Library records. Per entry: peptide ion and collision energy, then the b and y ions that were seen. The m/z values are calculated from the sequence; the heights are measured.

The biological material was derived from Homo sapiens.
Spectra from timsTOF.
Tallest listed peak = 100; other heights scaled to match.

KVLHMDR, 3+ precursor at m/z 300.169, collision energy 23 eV
279.626, 18 (y4(2+))
290.146, 21 (y2)
336.168, 21 (y5(2+))
341.255, 14 (b3)
385.703, 14 (y6(2+))
421.186, 100 (y3)
478.314, 8 (b4)
558.245, 52 (y4)
671.329, 7 (y5)

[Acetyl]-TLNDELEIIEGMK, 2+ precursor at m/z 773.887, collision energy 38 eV
257.150, 78 (b2)
278.153, 43 (y2)
335.175, 43 (y3)
371.193, 69 (b3)
464.217, 100 (y4)
486.219, 32 (b4)
577.301, 90 (y5)
615.262, 32 (b5)
690.385, 68 (y6)
728.346, 54 (b6)
819.428, 78 (y7)
857.389, 33 (b7)
932.512, 79 (y8)
970.473, 36 (b8)
1061.555, 17 (y9)
1083.557, 30 (b9)
1176.582, 33 (y10)
1269.621, 43 (b11)
1290.625, 27 (y11)

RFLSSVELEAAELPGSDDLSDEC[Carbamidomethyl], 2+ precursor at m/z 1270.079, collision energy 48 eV
417.261, 100 (b3)
423.118, 96 (y3)
510.150, 79 (y4)
690.393, 72 (b6)
853.288, 43 (y7)
1061.563, 39 (b9)
1094.394, 80 (y10)
1203.637, 57 (b11)
1332.679, 82 (b12)
1407.558, 55 (y13)
1445.763, 29 (b13)

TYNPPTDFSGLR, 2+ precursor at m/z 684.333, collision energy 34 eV
265.118, 53 (b2)
288.203, 74 (y2)
379.161, 43 (b3)
432.257, 69 (y4)
573.267, 100 (b5)
579.325, 45 (y5)
694.352, 88 (y6)
795.400, 53 (y7)
892.452, 81 (y8)
989.505, 93 (y9)
1103.548, 37 (y10)
1193.547, 25 (b11)

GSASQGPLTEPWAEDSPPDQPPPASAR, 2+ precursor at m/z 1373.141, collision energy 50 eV
598.331, 41 (y6)
695.383, 100 (y7)
823.442, 66 (y8)
928.437, 57 (b10)
1132.575, 40 (y11)
1526.676, 57 (b15)

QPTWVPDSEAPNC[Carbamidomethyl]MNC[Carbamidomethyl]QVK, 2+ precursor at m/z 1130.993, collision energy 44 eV
513.246, 83 (b4)
612.314, 53 (b5)
648.313, 43 (y5)
1040.468, 100 (b9)
1150.480, 63 (y9)
1221.517, 47 (y10)
1350.560, 55 (y11)

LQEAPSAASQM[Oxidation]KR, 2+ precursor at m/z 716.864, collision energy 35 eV
242.150, 81 (b2)
371.193, 100 (b3)
578.308, 21 (y4)
894.446, 34 (y8)
1062.536, 48 (y10)
1191.579, 56 (y11)
1319.637, 23 (y12)

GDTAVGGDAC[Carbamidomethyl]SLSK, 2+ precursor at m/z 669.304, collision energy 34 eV
274.103, 80 (b3)
345.140, 67 (b4)
434.261, 17 (y4)
444.209, 24 (b5)
501.230, 33 (b6)
665.329, 15 (y6)
780.356, 33 (y7)
837.377, 72 (y8)
894.399, 100 (y9)
993.467, 37 (y10)
1064.504, 31 (y11)

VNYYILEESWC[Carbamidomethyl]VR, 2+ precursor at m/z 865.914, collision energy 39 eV
214.119, 32 (b2)
274.187, 20 (y2)
377.182, 47 (b3)
434.218, 24 (y3)
540.245, 37 (b4)
620.297, 34 (y4)
653.329, 31 (b5)
707.329, 52 (y5)
766.413, 35 (b6)
836.372, 13 (y6)
895.456, 13 (b7)
965.415, 47 (y7)
1024.499, 12 (b8)
1078.499, 100 (y8)
1111.531, 13 (b9)
1191.583, 20 (y9)
1354.646, 15 (y10)
1517.709, 17 (y11)

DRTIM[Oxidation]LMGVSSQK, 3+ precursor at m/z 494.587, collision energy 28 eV
317.155, 26 (b5(2+))
368.687, 28 (y7(2+))
425.229, 21 (y8(2+))
605.325, 10 (y6)
633.302, 38 (b5)
736.366, 100 (y7)
746.387, 53 (b6)
849.450, 9 (y8)

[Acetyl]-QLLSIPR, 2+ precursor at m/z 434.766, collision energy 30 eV
272.172, 28 (y2)
284.160, 28 (b2)
385.256, 27 (y3)
397.245, 21 (b3)
472.288, 100 (y4)
597.361, 16 (b5)

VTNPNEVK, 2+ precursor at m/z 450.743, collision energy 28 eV
246.181, 11 (y2)
315.166, 10 (b3)
412.219, 7 (b4)
526.262, 11 (b5)
655.305, 100 (b6)
700.362, 13 (y6)
754.373, 44 (b7)

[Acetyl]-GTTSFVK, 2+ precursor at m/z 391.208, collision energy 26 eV
246.181, 87 (y2)
302.135, 91 (b3)
389.167, 40 (b4)
393.250, 89 (y3)
480.282, 100 (y4)
536.235, 34 (b5)
635.304, 45 (b6)
682.377, 73 (y6)

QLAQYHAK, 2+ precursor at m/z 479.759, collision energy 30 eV
218.150, 11 (y2)
242.150, 4 (b2)
313.187, 17 (b3)
355.209, 50 (y3)
518.272, 79 (y4)
604.309, 5 (b5)
646.331, 44 (y5)
717.368, 100 (y6)
741.368, 6 (b6)
812.405, 23 (b7)
830.452, 13 (y7)